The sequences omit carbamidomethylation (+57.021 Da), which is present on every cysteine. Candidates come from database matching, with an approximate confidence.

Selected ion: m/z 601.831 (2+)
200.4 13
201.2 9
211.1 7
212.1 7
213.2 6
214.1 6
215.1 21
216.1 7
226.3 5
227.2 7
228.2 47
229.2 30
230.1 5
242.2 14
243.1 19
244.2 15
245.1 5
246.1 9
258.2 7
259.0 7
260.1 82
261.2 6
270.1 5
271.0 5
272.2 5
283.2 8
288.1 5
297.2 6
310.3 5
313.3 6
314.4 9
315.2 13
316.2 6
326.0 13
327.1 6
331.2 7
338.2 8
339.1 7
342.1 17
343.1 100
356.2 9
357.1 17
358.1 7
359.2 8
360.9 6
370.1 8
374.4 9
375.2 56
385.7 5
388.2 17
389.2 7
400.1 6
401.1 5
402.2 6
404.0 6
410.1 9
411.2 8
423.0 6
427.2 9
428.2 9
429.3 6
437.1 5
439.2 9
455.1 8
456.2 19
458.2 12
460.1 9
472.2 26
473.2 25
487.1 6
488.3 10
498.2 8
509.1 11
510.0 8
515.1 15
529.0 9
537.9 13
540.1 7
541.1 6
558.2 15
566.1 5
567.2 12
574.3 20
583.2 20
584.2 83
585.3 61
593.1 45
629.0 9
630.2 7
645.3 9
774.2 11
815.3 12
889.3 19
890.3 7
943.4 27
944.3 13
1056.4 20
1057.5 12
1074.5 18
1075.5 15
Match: KGKDEAWGAIK
Conf.: 99%
Also possible: none close
Calculated monoisotopic mass: 1201.6455 Da | Backbone bonds with an ion: 9 of 10 | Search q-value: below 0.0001 | Organism: Bacillus subtilis | Neutral mass: 1201.647 Da | Residues whose order the peaks leave open: G2-K3
Matched peaks: 260.1 -> y2; 593.1 -> precursor-H2O++; 943.4 -> b9; 574.3 -> y5; 1056.4 -> b10; 889.3 -> y8; 243.1 -> y2-NH3; 1074.5 -> y10; 388.2 -> y4; 558.2 -> b5; 1075.5 -> y10 isotope; 242.2 -> y2-H2O; 944.3 -> b9 isotope; 537.9 -> y10++; 815.3 -> b7; 774.2 -> y7; 645.3 -> y6; 370.1 -> y4-H2O; 331.2 -> y3; 890.3 -> y8 isotope; 389.2 -> y4 isotope; 297.2 -> b3-NH3

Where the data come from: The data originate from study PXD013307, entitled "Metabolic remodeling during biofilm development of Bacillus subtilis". The sample was taken from Bacillus subtilis subsp. subtilis NCIB 3610 = ATCC 6051 = DSM 10. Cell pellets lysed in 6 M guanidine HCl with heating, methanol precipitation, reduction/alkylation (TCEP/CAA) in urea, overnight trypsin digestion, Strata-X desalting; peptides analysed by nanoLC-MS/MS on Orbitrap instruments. Protease for the digest: trypsin. Fragmentation: HCD. The fragment scans are low resolution (about ±0.5 m/z).